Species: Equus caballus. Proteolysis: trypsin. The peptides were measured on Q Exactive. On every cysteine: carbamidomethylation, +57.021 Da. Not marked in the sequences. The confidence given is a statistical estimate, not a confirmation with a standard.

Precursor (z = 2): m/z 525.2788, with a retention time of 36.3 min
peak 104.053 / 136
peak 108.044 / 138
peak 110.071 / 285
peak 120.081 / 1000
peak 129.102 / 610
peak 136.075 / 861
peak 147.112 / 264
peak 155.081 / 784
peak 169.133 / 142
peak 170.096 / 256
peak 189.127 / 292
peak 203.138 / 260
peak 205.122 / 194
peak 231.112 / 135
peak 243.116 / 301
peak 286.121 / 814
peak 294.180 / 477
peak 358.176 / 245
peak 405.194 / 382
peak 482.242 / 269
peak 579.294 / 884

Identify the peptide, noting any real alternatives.
  (pyro)-QFVIPGMFK | 99%

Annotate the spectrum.
imm. M (104.05), imm. F (120.08), y1-H2O (129.10), y1 (147.11), a2 (231.11), int. PGM (286.12), y2 (294.18), b3 (358.18), y4 (482.24), y5 (579.29)

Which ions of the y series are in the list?
y1, y2, y4 and y5.

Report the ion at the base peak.
mz=120.081; ion=imm. F; description=the immonium ion of phenylalanine

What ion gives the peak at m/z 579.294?
At m/z 579.294: y5, corresponding to the last 5 residues (PGMFK), charge 1+.

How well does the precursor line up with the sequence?
The m/z should be 525.2781 in theory, so the error is +1.4 ppm.